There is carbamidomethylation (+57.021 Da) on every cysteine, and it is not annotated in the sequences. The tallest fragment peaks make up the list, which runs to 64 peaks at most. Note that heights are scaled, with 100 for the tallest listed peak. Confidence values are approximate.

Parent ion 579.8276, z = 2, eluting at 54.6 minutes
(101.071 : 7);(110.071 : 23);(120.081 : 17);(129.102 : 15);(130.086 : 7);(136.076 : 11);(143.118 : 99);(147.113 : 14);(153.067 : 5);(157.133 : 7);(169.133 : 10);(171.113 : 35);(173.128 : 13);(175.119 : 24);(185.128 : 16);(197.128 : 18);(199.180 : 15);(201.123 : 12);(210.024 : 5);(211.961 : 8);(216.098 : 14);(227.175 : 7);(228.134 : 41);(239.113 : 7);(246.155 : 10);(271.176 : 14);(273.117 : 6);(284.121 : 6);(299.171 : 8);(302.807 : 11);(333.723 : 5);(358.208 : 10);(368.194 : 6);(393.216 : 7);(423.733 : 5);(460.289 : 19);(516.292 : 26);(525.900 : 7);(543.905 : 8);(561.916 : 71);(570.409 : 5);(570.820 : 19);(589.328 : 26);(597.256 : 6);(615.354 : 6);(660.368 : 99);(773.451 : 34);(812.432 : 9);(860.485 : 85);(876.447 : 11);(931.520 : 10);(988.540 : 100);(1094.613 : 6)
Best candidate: GIGASIAETLAR [0.99]
PTMs: none
Theoretical neutral mass: 1157.6404 Da
Error: +0.2 ppm
Matched intensity: 65%
Backbone bonds with an ion: 9 of 11
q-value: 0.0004
Observed mass: 1157.641 Da
Residues whose order the peaks leave open: G1-I2, T9-L10
Fragment matches: 143.118 [a2] | 157.133 [internal-IA-CO] | 171.113 [b2] | 173.128 [internal-SI-CO] | 175.119 [y1] | 185.128 [internal-IA] | 201.123 [internal-SI] | 216.098 [internal-GAS] | 228.134 [b3] | 246.155 [y2] | 271.176 [a4] | 299.171 [b4] | 368.194 [b5-H2O] | 460.289 [y4] | 570.820 [p-H2O 2+] | 589.328 [y5] | 660.368 [y6] | 773.451 [y7] | 860.485 [y8] | 931.520 [y9] | 988.540 [y10]

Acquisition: The proteins were cleaved with trypsin.